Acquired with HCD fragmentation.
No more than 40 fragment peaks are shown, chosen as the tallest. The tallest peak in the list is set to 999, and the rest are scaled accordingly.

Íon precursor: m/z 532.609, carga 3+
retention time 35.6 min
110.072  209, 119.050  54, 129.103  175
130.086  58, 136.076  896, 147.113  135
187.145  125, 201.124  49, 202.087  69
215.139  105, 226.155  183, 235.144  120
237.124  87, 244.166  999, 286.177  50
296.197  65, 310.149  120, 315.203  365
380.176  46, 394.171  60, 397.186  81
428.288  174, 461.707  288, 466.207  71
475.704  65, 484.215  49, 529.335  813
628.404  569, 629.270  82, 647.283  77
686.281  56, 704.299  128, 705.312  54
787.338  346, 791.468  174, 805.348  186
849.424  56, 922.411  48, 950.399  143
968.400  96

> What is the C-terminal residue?
K = lysine.

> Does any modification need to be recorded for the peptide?
No, nothing to report.

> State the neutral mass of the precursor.
1594.805 Da; that is (m/z − 1.00728) times 3.

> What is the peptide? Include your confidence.
- ATHSSYGTYVTLAPK (0.99)

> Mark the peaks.
110.072 is immonium H, 129.103 is y1-H2O+, 130.086 is y1-NH3+, 136.076 is immonium Y, 147.113 is y1+, 187.145 is int TL-CO, 201.124 is int VT, 215.139 is int TL, 226.155 is y2-H2O+, 244.166 is y2+, 286.177 is int TLA, 310.149 is b3+, 315.203 is y3+, 394.171 is b8-H2O++, 397.186 is b4+, 428.288 is y4+, 466.207 is b5-H2O+, 475.704 is b9-H2O++, 484.215 is b5+, 529.335 is y5+, 628.404 is y6+, 629.270 is b6-H2O+, 647.283 is b6+, 704.299 is b7+, 787.338 is b8-H2O+, 791.468 is y7+, 805.348 is b8+, 950.399 is b9-H2O+

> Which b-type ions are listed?
b3, b4, b5, b6, b7 and b8.

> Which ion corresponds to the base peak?
The ion y2+ accounts for m/z 244.166: the last 2 residues (PK), charge 1+.

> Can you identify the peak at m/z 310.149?
The peak at m/z 310.149 is assigned to b3+, which represents the first 3 residues (ATH), charge 1+.